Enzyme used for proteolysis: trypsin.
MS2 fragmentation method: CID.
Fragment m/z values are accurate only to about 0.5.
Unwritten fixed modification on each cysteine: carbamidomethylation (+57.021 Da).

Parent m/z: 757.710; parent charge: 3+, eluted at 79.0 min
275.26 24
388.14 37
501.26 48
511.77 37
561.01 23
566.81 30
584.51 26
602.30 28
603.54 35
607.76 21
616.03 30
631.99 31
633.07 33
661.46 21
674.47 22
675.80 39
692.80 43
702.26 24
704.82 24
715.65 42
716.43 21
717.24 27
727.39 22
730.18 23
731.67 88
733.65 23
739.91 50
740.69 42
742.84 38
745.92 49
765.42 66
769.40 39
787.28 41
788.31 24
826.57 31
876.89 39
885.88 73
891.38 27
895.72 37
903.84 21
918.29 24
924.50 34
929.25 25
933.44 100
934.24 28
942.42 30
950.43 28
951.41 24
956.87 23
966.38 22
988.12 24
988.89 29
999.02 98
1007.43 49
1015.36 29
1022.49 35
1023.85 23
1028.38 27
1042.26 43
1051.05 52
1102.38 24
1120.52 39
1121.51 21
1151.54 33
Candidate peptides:
#1 VAAEETWYGIEQEYTLLQK - 99%
Modifications: none
Chemical formula: C104H155N23O34
Calculated mass: 2270.1107 Da
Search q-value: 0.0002
Identified fragments:
275.26 24 y2
388.14 37 y3
501.26 48 y4
511.77 37 y8 2+
561.01 23 b10 2+
566.81 30 none
584.51 26 none
602.30 28 y5
603.54 35 none
607.76 21 none
616.03 30 none
631.99 31 none
633.07 33 y10 2+
661.46 21 y11 2+
674.47 22 none
675.80 39 none
692.80 43 none
702.26 24 none
704.82 24 none
715.65 42 none
716.43 21 none
717.24 27 none
727.39 22 none
730.18 23 none
731.67 88 none
733.65 23 none
739.91 50 none
740.69 42 none
742.84 38 y12 2+
745.92 49 none
765.42 66 y6
769.40 39 none
787.28 41 b7
788.31 24 b7 isotope
826.57 31 none
876.89 39 b15-H2O 2+
885.88 73 b15 2+
891.38 27 none
895.72 37 none
903.84 21 none
918.29 24 none
924.50 34 none
929.25 25 none
933.44 100 none
934.24 28 none
942.42 30 b16 2+
950.43 28 b8
951.41 24 none
956.87 23 none
966.38 22 none
988.12 24 none
988.89 29 none
999.02 98 b17 2+
1007.43 49 b9
1015.36 29 y16 2+
1022.49 35 y8
1023.85 23 none
1028.38 27 none
1042.26 43 none
1051.05 52 y17 2+
1102.38 24 none
1120.52 39 b10
1121.51 21 b10 isotope
1151.54 33 y9